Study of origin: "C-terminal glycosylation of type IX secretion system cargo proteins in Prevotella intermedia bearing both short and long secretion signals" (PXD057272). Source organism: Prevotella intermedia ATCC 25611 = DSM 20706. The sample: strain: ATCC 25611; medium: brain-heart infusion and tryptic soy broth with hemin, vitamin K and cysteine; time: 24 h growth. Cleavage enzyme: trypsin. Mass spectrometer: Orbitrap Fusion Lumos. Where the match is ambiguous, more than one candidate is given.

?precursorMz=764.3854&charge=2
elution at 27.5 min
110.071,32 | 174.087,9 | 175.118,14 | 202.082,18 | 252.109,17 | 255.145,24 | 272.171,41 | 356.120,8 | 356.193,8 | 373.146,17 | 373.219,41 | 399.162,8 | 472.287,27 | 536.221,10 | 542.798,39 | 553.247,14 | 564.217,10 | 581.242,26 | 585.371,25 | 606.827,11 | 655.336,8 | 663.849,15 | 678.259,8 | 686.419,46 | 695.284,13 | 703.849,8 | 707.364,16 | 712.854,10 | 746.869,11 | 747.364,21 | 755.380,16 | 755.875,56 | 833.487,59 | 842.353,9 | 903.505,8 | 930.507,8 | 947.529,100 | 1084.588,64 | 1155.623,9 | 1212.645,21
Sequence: NSNGAHNFTIVTPR
Probability correct: 99%
Mods: none | Calculated monoisotopic mass: 1526.7590 Da | Precursor mass error: -1.8 ppm | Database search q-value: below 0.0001 | Measured neutral mass: 1526.756 Da | Residues whose order the peaks leave open: none
Peak assignments:
* 110.071 = immonium H
* 174.087 = a2
* 175.118 = y1
* 202.082 = b2
* 252.109 = internal-HN
* 255.145 = y2-NH3
* 272.171 = y2
* 356.120 = b4-NH3
* 356.193 = y3-NH3
* 373.146 = b4
* 373.219 = y3
* 472.287 = y4
* 542.798 = y9 2+
* 553.247 = a6
* 564.217 = b6-NH3
* 581.242 = b6
* 585.371 = y5
* 606.827 = y11 2+
* 655.336 = y12-NH3 2+
* 663.849 = y12 2+
* 678.259 = b7-NH3
* 686.419 = y6
* 695.284 = b7
* 707.364 = y13 2+
* 755.380 = precursor-H2O 2+
* 755.875 = precursor-NH3 2+
* 833.487 = y7
* 842.353 = b8
* 930.507 = y8-NH3
* 947.529 = y8
* 1084.588 = y9
* 1155.623 = y10
* 1212.645 = y11